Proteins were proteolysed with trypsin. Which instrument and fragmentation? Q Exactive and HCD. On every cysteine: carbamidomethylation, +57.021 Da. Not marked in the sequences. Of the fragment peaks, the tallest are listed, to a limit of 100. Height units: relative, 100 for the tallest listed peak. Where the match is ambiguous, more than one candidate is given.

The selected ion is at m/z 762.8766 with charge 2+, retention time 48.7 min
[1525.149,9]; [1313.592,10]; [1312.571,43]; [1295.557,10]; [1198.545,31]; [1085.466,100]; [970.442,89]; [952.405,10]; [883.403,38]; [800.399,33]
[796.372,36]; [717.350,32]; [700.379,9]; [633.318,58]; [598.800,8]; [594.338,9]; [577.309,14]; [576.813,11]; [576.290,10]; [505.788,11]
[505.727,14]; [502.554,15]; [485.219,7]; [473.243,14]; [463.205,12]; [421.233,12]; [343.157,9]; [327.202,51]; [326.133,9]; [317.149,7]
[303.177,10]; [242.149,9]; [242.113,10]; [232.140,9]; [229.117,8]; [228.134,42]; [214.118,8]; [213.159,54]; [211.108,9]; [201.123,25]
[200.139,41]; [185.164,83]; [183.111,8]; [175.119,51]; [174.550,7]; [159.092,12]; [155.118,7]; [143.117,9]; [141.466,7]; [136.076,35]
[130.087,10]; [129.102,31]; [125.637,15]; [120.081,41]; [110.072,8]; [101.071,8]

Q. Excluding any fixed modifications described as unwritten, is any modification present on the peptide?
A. Yes, the peptide carries deamidation on N5.

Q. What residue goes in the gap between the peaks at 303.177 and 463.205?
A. Difference 160.028, in line with cysteine (C) with carbamidomethylation (residue mass 160.031).

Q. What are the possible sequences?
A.
- LVNLN[+0.9840]SSYGLCAGR, probability 99%

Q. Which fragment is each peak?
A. 175.119 (y1) | 232.140 (y2) | 303.177 (y3) | 463.205 (y4) | 576.290 (y5) | 633.318 (y6) | 796.372 (y7) | 883.403 (y8) | 970.442 (y9) | 1085.466 (y10) | 1198.545 (y11) | 1312.571 (y12) | 213.159 (b2) | 327.202 (b3) | 1295.557 (y12-NH3) | 185.164 (a2) | 200.139 (int(NL-CO)) | 201.123 (int(LN[+0.9840]-CO)) | 214.118 (int(VN)) | 228.134 (int(NL)) | 229.117 (int(LN[+0.9840])) | 343.157 (int(NLN[+0.9840])) | 136.076 (Imm-Y)

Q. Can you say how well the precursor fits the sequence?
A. Referenced to the computed m/z of 762.8774, the error is -1.0 ppm.

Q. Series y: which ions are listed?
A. y1, y2, y3, y4, y5, y6, y7, y8, y9, y10, y11 and y12.

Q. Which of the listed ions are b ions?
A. b2 and b3.

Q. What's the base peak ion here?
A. m/z 1085.466 is due to y10, that is, the last 10 residues (NSSYGLCAGR), charge 1+.